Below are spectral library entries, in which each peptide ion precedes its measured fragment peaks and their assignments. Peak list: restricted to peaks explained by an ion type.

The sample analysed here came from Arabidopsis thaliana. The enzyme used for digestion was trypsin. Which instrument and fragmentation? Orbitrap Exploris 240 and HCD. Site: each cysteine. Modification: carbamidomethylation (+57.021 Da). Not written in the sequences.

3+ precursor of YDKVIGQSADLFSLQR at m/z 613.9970
120.081	999	imm F
136.076	316	imm Y
159.077	33	int(SA)
173.129	26	int(SL-CO)
175.120	116	y1
186.088	30	int(GQ)
201.123	56	int(SL)
207.113	66	int(FS-CO)
235.109	105	int(FS)
251.104	31	a2
303.179	33	y2
416.264	36	y3
503.295	140	y4
506.264	27	b4
602.318	40	b5-NH3
619.343	31	b5
650.366	236	y5
763.456	55	y6
861.458	24	y7-NH3
878.476	138	y7
1077.527	44	b10
Confidence: 0.99

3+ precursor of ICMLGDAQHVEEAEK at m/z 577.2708
110.072	221	imm H
129.103	799	y1-H2O
130.086	445	y1-NH3
133.043	309	imm C(cam)
147.113	836	y1
246.128	316	a2
274.123	999	b2
276.159	169	y2
347.193	172	y3
405.161	318	b3
605.279	237	y5
606.782	485	y11++
663.323	617	y12++
704.347	313	y6
728.840	518	y13++
808.854	224	y14++
841.410	413	y7
1040.507	208	y9
1212.559	458	y11
Confidence: 0.99

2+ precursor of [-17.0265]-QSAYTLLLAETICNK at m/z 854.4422
129.103	251	y1-H2O
136.076	784	imm Y
147.113	176	y1
261.157	204	y2
405.177	137	a4
421.189	299	y3
433.173	151	b4
516.209	999	b5-H2O
629.294	613	b6-H2O
635.323	243	y5
647.304	204	b6
760.397	157	b7
764.358	244	y6
835.402	561	y7
948.484	544	y8
1061.576	360	y9
1174.657	137	y10
Confidence: 0.99